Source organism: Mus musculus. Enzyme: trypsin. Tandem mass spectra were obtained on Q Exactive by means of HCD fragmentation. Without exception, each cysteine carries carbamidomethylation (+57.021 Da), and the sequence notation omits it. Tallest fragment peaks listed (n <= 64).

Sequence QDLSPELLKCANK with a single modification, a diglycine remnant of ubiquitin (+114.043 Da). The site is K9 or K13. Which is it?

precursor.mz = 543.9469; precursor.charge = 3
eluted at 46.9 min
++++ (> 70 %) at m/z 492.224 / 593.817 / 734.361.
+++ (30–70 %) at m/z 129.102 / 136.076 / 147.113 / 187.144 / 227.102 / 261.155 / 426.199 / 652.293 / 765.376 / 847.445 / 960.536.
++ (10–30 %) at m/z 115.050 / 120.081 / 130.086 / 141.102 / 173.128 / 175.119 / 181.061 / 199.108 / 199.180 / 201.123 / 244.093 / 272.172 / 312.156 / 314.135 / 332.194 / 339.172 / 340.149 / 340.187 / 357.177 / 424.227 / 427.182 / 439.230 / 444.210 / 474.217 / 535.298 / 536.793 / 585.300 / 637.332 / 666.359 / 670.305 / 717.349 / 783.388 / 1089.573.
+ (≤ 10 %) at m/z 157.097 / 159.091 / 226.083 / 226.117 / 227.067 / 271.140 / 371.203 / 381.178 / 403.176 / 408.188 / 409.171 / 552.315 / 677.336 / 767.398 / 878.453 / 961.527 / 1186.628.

Site = K9; peptide = QDLSPELLK[GG]CANK. Placement on K9 fits y1 at 147.113, y3 at 332.194 and y4 at 492.224; placement on K13 does not.

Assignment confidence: very high
Interpreted peaks: 147.113 is y1 | 261.155 is y2 | 332.194 is y3 | 492.224 is y4 | 734.361 is y5 | 847.445 is y6 | 424.227 is y6²⁺ | 960.536 is y7 | 1089.573 is y8 | 1186.628 is y9 | 593.817 is y9²⁺ | 637.332 is y10²⁺ | 244.093 is b2 | 357.177 is b3 | 444.210 is b4 | 670.305 is b6 | 783.388 is b7 | 129.102 is y1-H2O | 130.086 is y1-NH3 | 474.217 is y4-H2O | 585.300 is y9-NH3²⁺ | 226.083 is b2-H2O | 227.067 is b2-NH3 | 340.149 is b3-NH3 | 426.199 is b4-H2O | 427.182 is b4-NH3 | 652.293 is b6-H2O | 765.376 is b7-H2O | 173.128 is internal LS-CO | 199.108 is internal PE-CO | 201.123 is internal LS | 227.102 is internal PE | 314.135 is internal SPE | 340.187 is internal PEL | 403.176 is internal K[GG]C